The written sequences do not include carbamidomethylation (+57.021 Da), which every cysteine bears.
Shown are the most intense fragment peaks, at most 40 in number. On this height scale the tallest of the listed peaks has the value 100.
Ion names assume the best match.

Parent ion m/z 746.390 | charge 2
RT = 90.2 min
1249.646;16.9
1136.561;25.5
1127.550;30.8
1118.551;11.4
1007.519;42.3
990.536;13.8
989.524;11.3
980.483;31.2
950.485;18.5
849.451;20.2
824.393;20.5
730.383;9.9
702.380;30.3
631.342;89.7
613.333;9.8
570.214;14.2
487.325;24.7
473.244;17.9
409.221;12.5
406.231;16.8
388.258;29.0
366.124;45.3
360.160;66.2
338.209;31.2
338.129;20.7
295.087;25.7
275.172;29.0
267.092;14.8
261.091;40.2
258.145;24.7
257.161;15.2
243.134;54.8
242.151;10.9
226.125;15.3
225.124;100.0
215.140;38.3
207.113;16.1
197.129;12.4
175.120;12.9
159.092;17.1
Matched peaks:
406.231	y(4)
631.342	y(6)
702.380	y(7)
849.451	y(8)
1007.519	y(10)
1136.561	y(11)
1249.646	y(12)
243.134	b(2)
613.333	y(6)-H2O
1118.551	y(11)-H2O
225.124	b(2)-H2O
338.209	b(3)-H2O
215.140	a(2)
226.125	b(2)-H2O isotope
Proposed sequence: (ac)-VTLEGTFAPQTGTK
Estimated confidence: 0.85
Modified residues: acetylation on the N-terminus
Elemental formula: C66H106N16O23
Share of listed intensity explained: 46%
Backbone bonds with an ion: 7 of 13
From protein: Voltage-dependent anion-selective channel protein 3 (101739703, A0A8R2APP9)
Organism: Bombyx mori
Measured neutral mass: 1490.765 Da

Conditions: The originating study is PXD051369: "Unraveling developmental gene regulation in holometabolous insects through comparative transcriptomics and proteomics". Species sampled: Bombyx mori. Experimental condition: material: whole animal; time: pupa, day 3 post-pupation; stage: pupa. Proteins were proteolysed with trypsin. Fragmentation was carried out by HCD, with Orbitrap Exploris 480 as the instrument.